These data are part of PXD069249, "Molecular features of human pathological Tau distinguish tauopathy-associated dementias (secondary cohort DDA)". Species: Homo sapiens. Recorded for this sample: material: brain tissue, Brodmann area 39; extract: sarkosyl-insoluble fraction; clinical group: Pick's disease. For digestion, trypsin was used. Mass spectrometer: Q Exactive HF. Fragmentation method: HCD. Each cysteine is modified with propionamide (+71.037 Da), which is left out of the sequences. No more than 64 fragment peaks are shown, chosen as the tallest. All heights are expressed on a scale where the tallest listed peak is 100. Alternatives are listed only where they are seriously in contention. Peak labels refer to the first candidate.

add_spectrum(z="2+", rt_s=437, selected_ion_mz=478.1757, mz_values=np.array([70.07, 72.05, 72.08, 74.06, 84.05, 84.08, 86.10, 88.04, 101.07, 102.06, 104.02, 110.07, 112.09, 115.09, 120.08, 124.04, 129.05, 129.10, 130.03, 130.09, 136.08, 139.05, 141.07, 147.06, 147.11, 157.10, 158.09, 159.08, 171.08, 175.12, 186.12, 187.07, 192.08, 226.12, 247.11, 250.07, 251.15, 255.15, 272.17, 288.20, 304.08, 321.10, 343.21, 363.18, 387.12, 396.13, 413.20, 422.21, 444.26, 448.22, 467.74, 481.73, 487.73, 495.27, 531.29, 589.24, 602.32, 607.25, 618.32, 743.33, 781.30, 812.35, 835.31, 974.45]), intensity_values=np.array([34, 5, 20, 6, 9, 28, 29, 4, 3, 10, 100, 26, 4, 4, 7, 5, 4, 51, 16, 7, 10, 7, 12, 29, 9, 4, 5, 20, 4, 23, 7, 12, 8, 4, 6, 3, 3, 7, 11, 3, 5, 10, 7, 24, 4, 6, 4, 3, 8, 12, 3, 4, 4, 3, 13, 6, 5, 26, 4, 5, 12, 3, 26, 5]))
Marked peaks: 175.12: y1, 363.18: y3, 607.25: y5, 781.30: y6, 158.09: y1-NH3, 589.24: y5-H2O, 147.06: a1, 321.10: a2, 84.05: imm E-H2O, 88.04: imm D, 102.06: imm E, 112.09: imm R-NH3
Rank 1: CCEDGMR - good
Chemical formula: C34H58N12O14S3 | Mass error: +1.1 ppm | Matched intensity: 21% | Backbone bonds with an ion: 4 of 6 | Order taken from the database: E3-D4, G5-M6